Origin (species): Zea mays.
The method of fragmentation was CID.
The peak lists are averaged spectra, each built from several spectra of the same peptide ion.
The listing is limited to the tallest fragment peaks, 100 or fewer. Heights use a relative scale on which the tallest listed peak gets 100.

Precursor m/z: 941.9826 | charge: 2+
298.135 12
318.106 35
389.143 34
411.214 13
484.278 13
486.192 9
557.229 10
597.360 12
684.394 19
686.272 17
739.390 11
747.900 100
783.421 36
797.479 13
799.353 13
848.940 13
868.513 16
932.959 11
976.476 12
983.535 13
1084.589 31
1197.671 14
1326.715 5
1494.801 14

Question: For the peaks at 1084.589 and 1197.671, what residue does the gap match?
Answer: Peak-to-peak difference 113.082; matches leucine or isoleucine (L/I), residue mass 113.084.

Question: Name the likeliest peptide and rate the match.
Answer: DAMAPAEITDALSLHSIK
Posterior probability: 99%

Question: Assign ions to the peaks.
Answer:
484.278  y4+
597.360  y5+
684.394  y6+
797.479  y7+
868.513  y8+
983.535  y9+
1084.589  y10+
1197.671  y11+
1326.715  y12+
1494.801  y14+
747.900  y14++
783.421  y15++
848.940  y16++
318.106  b3+
389.143  b4+
486.192  b5+
557.229  b6+
686.272  b7+
799.353  b8+
739.390  y14-NH3++
932.959  precursor-H2O++
298.135  PAE internal
411.214  PAEI internal

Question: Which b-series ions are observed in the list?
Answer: b3, b4, b5, b6, b7 and b8.

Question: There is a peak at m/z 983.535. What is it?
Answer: The m/z 983.535 peak is y9+, meaning the last 9 residues (DALSLHSIK), charge 1+.

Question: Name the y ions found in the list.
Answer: y4, y5, y6, y7, y8, y9, y10, y11, y12, y14, y15 and y16.

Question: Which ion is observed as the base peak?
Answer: m/z 747.900 is y14++: the last 14 residues (PAEITDALSLHSIK), charge 2+.